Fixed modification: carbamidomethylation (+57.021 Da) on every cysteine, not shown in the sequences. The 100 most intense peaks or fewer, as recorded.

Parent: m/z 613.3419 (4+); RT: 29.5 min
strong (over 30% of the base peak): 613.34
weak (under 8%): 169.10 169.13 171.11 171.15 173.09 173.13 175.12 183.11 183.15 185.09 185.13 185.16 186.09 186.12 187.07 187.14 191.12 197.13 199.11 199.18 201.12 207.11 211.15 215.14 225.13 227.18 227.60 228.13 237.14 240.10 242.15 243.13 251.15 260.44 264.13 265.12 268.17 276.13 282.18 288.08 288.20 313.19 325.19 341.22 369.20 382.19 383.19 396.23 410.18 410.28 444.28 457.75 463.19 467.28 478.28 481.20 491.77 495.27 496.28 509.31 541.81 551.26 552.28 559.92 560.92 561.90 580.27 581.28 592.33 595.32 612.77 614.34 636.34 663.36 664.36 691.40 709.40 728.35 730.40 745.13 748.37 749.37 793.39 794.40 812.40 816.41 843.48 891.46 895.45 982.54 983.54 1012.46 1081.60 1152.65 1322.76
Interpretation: LMHLPAPTPVAGLAVSSVQHPSLK (fairly high, 90%)
Modifications: none | Calculated monoisotopic mass: 2449.3515 Da | Matched intensity: 66% | From protein: Alveolin domain containing intermediate filament IMC14 (BN1205_073840, V4YVB5) | Species: Toxoplasma gondii | Order taken from the database: L1-H3, P7-A11, G12-L13, S16-V18, Q19-H20, P21-K24
Explained peaks: {"228.13": "internal-VAG", "237.14": "y6+++", "242.15": "internal-AGL", "268.17": "internal-PVA", "282.18": "internal-LPA", "313.19": "internal-AGLA", "325.19": "internal-PVAG", "341.22": "internal-VAGL", "382.19": "b3", "383.19": "b3 iso1", "396.23": "y7-NH3++", "444.28": "y4", "467.28": "a4", "491.77": "y9++", "495.27": "b4", "496.28": "b4 iso1", "509.31": "internal-PVAGLA", "592.33": "b5", "613.34": "precursor++++", "663.36": "b6", "691.40": "y6-H2O", "709.40": "y6", "982.54": "y9", "983.54": "y9 iso1", "1081.60": "y10", "1152.65": "y11", "1322.76": "y13"}

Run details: Material from Toxoplasma gondii RH was analysed. The sample: strain: RH TIR1; material: tachyzoites grown in human foreskin fibroblasts; genotype: VMP1 auxin-inducible degron, HA-tagged; treatment: no auxin (IAA); time: 48 h post-infection; extract: anti-HA immunoprecipitate. The enzyme used for digestion was trypsin. MS/MS on Q Exactive HF, fragmentation by HCD.